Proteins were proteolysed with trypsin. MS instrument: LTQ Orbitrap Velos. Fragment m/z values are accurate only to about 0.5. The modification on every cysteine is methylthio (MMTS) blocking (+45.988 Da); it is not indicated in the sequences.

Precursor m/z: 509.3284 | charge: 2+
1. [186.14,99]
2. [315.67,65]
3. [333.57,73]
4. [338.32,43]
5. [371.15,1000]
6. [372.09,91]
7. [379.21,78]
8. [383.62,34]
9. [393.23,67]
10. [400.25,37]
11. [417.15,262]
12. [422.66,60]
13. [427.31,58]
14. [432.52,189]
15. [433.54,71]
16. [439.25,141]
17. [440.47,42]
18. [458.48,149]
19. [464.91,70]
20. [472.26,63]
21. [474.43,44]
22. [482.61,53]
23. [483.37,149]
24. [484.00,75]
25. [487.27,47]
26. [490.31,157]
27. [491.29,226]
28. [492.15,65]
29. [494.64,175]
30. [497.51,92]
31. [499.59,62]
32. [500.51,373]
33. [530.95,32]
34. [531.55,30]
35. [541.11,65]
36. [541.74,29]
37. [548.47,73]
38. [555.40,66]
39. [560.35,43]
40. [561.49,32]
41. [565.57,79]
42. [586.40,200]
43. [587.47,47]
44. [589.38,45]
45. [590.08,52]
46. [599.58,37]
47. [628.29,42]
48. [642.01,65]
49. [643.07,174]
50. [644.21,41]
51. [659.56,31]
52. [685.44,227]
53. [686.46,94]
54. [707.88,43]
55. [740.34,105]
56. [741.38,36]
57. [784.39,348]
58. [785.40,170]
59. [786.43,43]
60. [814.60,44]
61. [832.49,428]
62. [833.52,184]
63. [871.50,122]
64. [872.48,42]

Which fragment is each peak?
y4 458.48, y5 586.40, y6 685.44, y7 832.49, b2 186.14, b5 560.35, b8 871.50, y7-H2O 814.60, parent-H2O 2+ 500.51, y5 13C 587.47, y6 13C 686.46, y7 13C 833.52, b8 13C 872.48

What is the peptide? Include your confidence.
GKFVKPTLK
Assignment confidence: 95%